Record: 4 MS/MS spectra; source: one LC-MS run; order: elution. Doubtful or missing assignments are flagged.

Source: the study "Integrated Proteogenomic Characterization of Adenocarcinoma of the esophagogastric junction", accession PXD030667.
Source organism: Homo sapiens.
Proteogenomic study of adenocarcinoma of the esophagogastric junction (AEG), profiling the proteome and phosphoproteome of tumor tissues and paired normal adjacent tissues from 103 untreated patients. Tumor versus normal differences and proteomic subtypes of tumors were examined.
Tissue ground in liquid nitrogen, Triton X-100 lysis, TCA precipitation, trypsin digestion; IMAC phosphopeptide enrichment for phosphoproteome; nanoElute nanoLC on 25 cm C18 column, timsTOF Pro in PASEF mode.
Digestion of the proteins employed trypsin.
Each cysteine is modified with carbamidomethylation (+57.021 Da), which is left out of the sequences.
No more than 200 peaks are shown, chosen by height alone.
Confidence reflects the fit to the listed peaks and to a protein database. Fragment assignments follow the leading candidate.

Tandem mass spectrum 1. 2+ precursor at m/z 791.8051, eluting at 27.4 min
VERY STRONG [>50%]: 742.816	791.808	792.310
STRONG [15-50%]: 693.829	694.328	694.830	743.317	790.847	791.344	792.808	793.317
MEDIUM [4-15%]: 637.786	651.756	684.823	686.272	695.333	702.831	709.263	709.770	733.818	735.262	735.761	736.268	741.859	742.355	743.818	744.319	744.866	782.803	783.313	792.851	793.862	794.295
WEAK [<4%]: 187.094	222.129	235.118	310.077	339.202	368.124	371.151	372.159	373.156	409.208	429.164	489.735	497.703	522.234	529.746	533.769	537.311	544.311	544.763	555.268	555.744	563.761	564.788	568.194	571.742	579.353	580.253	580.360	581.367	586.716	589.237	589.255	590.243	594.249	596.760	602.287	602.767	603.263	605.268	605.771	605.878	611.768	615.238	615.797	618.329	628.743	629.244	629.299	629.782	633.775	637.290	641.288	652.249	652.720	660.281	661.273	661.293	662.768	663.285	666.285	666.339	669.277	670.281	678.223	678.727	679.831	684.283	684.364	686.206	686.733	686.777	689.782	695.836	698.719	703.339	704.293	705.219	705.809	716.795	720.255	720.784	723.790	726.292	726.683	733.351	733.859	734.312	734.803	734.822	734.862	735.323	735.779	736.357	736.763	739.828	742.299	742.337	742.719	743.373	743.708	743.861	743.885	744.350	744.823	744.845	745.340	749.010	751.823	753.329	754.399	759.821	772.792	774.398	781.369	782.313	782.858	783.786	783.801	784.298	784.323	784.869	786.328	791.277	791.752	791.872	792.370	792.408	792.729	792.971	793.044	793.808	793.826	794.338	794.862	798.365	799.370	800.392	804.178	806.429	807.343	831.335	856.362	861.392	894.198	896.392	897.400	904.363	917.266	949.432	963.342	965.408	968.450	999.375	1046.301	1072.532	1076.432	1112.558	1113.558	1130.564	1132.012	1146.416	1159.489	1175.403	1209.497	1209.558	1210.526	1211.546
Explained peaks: 409.208 y3 +KDF | 537.311 y4 +K | 666.339 y5 +E | 781.369 y6 +D | 896.392 y7 +D | 686.733 y10(2+) +QT[Phospho]S[Phospho] | 735.262 y11(2+) +P | 339.202 b3 +LPQ | 917.266 b7 | 1046.301 b8 +E | 651.756 b10(2+) +KK | 709.263 b11(2+) +D | 965.408 y8-H3PO4 | 1146.416 y9-H3PO4 | 678.223 y10-NH3(2+) | 686.272 y11-H3PO4(2+) | 589.237 b5-H3PO4 | 1076.432 b9-H3PO4 | 602.767 b10-H3PO4(2+) | 660.281 b11-H3PO4(2+) | 742.816 parent-H3PO4(2+) | 782.803 parent-H2O(2+) | 791.808 parent(2+) | 804.178 int. PQT[Phospho]S[Phospho]DD | 590.243 b5-H3PO4 iso1 | 603.263 b10-H3PO4(2+) iso1 | 678.727 y10-NH3(2+) iso1 | 686.777 y11-H3PO4(2+) iso1 | 709.770 b11(2+) iso1 | 735.761 y11(2+) iso1 | 736.268 y11(2+) iso2 | 743.317 parent-H3PO4(2+) iso1 | 743.818 parent-H3PO4(2+) iso2 | 744.319 parent-H3PO4(2+) iso3 | 792.310 parent(2+) iso1 | 897.400 y7 iso1
Top hit: LPQT[Phospho]S[Phospho]DDEKKDF, probability 99%

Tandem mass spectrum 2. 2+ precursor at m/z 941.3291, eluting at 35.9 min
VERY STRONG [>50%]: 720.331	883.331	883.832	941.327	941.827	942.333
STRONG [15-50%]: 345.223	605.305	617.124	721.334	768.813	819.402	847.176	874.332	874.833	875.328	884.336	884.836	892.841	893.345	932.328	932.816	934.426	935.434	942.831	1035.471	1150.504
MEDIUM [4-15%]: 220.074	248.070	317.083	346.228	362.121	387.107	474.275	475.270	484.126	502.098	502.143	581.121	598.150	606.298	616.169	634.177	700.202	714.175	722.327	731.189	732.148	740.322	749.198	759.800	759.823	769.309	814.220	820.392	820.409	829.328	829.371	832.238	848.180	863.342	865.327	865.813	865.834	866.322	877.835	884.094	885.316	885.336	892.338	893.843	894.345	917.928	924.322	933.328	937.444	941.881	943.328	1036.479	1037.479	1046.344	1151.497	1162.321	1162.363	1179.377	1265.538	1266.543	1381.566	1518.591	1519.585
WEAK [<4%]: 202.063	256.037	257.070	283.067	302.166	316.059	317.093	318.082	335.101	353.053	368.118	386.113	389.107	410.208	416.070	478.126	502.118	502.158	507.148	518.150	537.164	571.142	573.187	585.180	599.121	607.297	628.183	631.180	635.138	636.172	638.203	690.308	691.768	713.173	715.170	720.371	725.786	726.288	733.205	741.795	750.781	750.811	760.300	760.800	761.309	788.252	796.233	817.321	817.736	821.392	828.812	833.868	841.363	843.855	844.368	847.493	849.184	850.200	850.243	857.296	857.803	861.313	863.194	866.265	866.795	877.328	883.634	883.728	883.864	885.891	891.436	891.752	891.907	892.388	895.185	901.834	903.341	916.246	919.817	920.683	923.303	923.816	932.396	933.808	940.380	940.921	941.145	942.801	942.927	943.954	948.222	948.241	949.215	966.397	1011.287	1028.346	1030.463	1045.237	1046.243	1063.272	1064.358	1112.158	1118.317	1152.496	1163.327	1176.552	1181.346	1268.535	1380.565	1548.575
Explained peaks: 345.223 y3 +GLR | 605.305 y5 +ME | 720.331 y6 +D | 819.402 y7 +V | 934.426 y8 +D | 1035.471 y9 +T | 1150.504 y10 +D | 1265.538 y11 +D | 1380.565 y12 +D | 861.313 y15(2+) +SSS[Phospho] | 248.070 b2 +CS | 335.101 b3 +S | 502.098 b4 +S[Phospho] | 617.124 b5 +D | 732.148 b6 +D | 847.176 b7 +D | 948.222 b8 +T | 1162.321 b10 +DV | 768.813 y14-H3PO4(2+) | 317.093 b3-H2O | 599.121 b5-H2O | 634.177 b6-H3PO4 | 749.198 b7-H3PO4 | 850.243 b8-H3PO4 | 1045.237 b9-H2O | 1064.358 b10-H3PO4 | 1179.377 b11-H3PO4 | 220.074 a2 | 892.338 parent-H3PO4(2+) | 932.328 parent-H2O(2+) | 932.816 parent-NH3(2+) | 941.327 parent(2+) | 346.228 y3 iso1 | 721.334 y6 iso1 | 769.309 y14-H3PO4(2+) iso1 | 820.409 y7 iso1 | 848.180 b7 iso1 | 849.184 b7 iso2 | 892.841 parent-H3PO4(2+) iso1 | 893.345 parent-H3PO4(2+) iso2 | 893.843 parent-H3PO4(2+) iso3 | 935.434 y8 iso1 | 941.827 parent(2+) iso1 | 942.333 parent(2+) iso2 | 942.831 parent(2+) iso3 | 1036.479 y9 iso1 | 1037.479 y9 iso2 | 1046.243 b9-H2O iso1 | 1163.327 b10 iso1 | 1266.543 y11 iso1 | 1381.566 y12 iso1
Top hit: CSSS[Phospho]DDDTDVDMEGLR, probability 90%; alternatively CSS[Phospho]SDDDTDVDMEGLR, probability 5%
The peaks do not settle the modification site.

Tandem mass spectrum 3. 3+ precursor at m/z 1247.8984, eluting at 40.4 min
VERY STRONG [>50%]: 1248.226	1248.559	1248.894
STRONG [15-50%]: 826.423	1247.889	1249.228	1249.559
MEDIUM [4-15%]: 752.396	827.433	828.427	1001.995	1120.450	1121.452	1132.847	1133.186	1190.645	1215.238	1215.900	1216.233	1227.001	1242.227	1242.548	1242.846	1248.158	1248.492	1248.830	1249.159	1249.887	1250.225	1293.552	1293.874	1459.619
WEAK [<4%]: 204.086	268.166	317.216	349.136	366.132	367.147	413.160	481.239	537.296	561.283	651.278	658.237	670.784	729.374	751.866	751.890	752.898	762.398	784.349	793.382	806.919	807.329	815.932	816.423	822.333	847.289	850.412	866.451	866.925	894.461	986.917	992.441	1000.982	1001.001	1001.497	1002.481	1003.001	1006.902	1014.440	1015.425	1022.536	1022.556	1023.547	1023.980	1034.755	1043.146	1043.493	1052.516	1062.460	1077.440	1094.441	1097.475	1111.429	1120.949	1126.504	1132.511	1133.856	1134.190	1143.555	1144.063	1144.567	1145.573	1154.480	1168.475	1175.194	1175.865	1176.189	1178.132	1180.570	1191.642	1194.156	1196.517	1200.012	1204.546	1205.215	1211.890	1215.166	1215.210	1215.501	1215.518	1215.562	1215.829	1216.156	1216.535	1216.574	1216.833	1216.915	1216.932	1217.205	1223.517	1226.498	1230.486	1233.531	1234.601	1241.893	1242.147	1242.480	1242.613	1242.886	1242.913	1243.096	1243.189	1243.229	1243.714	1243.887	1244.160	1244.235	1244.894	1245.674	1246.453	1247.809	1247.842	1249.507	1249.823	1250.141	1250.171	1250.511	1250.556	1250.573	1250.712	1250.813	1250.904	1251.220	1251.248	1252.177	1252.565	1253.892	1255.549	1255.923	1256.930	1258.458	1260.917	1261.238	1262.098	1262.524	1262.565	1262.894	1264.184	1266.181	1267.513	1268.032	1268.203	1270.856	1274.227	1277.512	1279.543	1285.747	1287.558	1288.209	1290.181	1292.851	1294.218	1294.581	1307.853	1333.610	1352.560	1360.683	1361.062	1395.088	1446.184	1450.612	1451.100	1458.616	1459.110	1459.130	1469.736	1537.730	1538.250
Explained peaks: 317.216 y3 +GIK | 561.283 y5 +ED | 729.374 y7 +PA | 826.423 y8 +P | 1022.556 y10 +PV | 1190.645 y12 +PA | 751.890 y15(2+) +PNT | 815.932 y16(2+) +Q | 866.451 y17(2+) +T | 1001.001 y20(2+) +PGD | 1143.555 y23(2+) +PST | 1242.613 y25(2+) +PT | 1537.730 y30(2+) | 1132.511 y33(3+) +PGS[Phospho] | 1175.194 y34(3+) +Q | 1258.458 b11 | 1120.450 b21(2+) | 1458.616 b28(2+) | 806.919 y16-H2O(2+) | 1111.429 b21-H2O(2+) | 1267.513 b24-H2O(2+) | 1268.032 b24-NH3(2+) | 1215.238 parent-H3PO4(3+) | 1241.893 parent-H2O(3+) | 1247.889 parent(3+) | 268.166 int. APV | 481.239 int. PNTPA | 827.433 y8 iso1 | 1001.497 y20(2+) iso1 | 1001.995 y20(2+) iso2 | 1120.949 b21(2+) iso1 | 1132.847 y33(3+) iso1 | 1133.186 y33(3+) iso2 | 1191.642 y12 iso1 | 1215.562 parent-H3PO4(3+) iso1 | 1215.900 parent-H3PO4(3+) iso2 | 1216.233 parent-H3PO4(3+) iso3 | 1242.227 parent-H2O(3+) iso1 | 1248.226 parent(3+) iso1 | 1248.559 parent(3+) iso2 | 1248.894 parent(3+) iso3 | 1459.110 b28(2+) iso1 | 1459.130 b28(2+) iso1
Top hit: MSQPGS[Phospho]PS[Phospho]PKTPTPSTPGDTQPNTPAPVPPAEDGIK, probability 20%; alternatively MSQPGSPS[Phospho]PKT[Phospho]PTPSTPGDTQPNTPAPVPPAEDGIK, probability 10%; alternatively MSQPGS[Phospho]PSPKT[Phospho]PTPSTPGDTQPNTPAPVPPAEDGIK, probability 10%; alternatively MS[Phospho]QPGSPS[Phospho]PKTPTPSTPGDTQPNTPAPVPPAEDGIK, probability 5%; alternatively another sequence or form, probability 55%
The peaks do not settle the modification site.

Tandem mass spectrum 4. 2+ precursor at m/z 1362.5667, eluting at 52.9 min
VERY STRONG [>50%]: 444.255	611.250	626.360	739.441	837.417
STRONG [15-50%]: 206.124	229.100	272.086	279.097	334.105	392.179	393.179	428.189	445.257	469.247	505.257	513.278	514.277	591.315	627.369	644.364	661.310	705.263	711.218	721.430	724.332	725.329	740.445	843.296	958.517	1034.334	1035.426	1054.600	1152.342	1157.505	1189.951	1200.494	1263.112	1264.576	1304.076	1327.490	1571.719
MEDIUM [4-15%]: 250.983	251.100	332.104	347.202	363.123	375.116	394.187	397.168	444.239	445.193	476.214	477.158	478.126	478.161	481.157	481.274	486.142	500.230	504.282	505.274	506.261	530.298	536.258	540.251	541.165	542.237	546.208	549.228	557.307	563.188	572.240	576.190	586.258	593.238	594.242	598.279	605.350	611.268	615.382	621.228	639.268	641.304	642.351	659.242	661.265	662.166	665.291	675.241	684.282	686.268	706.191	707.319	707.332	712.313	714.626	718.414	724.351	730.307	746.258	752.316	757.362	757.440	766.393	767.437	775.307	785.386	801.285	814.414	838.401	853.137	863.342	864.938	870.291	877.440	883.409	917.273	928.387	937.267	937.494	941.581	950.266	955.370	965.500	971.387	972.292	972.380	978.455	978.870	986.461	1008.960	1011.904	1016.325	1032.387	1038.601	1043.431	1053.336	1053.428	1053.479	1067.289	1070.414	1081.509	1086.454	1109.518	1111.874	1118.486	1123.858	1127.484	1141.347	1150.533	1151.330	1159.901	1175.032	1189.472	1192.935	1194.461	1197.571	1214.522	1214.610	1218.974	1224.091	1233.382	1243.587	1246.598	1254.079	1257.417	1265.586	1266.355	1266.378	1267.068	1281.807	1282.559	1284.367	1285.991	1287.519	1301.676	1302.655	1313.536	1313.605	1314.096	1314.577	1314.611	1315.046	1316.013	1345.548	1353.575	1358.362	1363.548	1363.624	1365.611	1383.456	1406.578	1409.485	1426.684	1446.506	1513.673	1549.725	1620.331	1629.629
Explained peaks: 347.202 y3 +TAR | 444.255 y4 +P | 611.250 y5 +S[Phospho] | 724.332 y6 +L | 837.417 y7 +I | 279.097 b2 +DY | 392.179 b3 +I | 505.257 b4 +L | 707.319 b6 +DS | 513.278 y5-H3PO4 | 593.238 y5-H2O | 626.360 y6-H3PO4 | 739.441 y7-H3PO4 | 1214.610 y11-H3PO4 | 1214.522 y22-H2O(2+) | 251.100 a2 | 332.104 int. DSE | 445.193 int. LDSE | 445.257 y4 iso1 | 506.261 b4 iso1 | 514.277 y5-H3PO4 iso1 | 627.369 y6-H3PO4 iso1 | 740.445 y7-H3PO4 iso1
Top hit: DYILDSEGDSDDSCDTVILS[Phospho]PTAR, probability 90%